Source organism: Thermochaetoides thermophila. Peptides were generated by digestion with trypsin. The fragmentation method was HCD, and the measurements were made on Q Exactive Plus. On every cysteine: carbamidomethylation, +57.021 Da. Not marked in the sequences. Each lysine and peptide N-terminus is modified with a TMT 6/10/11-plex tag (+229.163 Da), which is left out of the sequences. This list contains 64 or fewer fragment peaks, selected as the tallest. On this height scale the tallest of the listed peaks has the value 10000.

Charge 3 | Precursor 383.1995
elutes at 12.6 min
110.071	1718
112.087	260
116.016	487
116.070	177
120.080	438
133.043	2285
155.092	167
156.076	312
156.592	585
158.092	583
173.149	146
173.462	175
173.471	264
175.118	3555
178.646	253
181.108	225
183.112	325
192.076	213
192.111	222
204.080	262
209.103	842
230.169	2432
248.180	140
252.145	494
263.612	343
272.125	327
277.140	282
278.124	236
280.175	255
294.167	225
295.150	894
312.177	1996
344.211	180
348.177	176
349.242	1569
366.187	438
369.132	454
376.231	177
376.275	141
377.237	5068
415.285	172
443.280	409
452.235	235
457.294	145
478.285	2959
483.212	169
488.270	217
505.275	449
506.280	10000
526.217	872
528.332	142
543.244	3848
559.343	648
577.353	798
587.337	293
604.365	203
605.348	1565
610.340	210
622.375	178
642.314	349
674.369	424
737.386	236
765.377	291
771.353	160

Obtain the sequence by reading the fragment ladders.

The precursor appears at m/z 383.1995 with charge 3+; its neutral mass is 1146.577 Da.

Beginning at water plus a proton (19.018), read the y ions from the C-terminus:
y1 175.118: +156.100 = R
y2 312.177: +137.059 = H
y4 543.244: +231.067 = maybe A + C(+57.02); order not shown
y5 642.314: +99.070 = V
y6 771.353: +129.039 = E
Delta mass, final y ion to intact peptide (MH+): 376.23 = F with the terminal +229.16

b ladder from the N-terminus, baseline proton = 1.007:
b1 377.237: +376.230 = F with the terminal +229.16
b2 506.280: +129.043 = E
b3 605.348: +99.068 = V
b4 765.377: +160.029 = C(+57.02)
The whole peptide (MH+ - H2O) lies 364.20 above the last b ion, matching an unresolved gap

Joining the ladders at b 765.377 and y 312.177: 71.04 = A

The matched sequence, FEVCAHR, has a theoretical mass of 1146.581 Da.

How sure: 0.99
Interpreted peaks: 506.280 is b2 | 377.237 is b1 | 543.244 is y4 | 175.118 is y1 | 478.285 is a2 | 230.169 is intact tag | 133.043 is Imm-C(cam) | 312.177 is y2 | 110.071 is Imm-H | 349.242 is a1 | 605.348 is b3 | 295.150 is y2-NH3 | 526.217 is y4-NH3 | 209.103 is int. AH | 577.353 is a3 | 156.592 is y2^2 | 158.092 is y1-NH3 | 369.132 is int. CAH | 120.080 is Imm-F | 366.187 is y3-NH3 | 642.314 is y5 | 263.612 is y4-NH3^2 | 272.125 is y4^2 | 587.337 is b3-H2O | 765.377 is b4 | 112.087 is Imm-R-NH3 | 737.386 is a4 | 181.108 is int. AH-CO | 294.167 is y2-H2O | 192.111 is y3^2 | 488.270 is b2-H2O | 771.353 is y6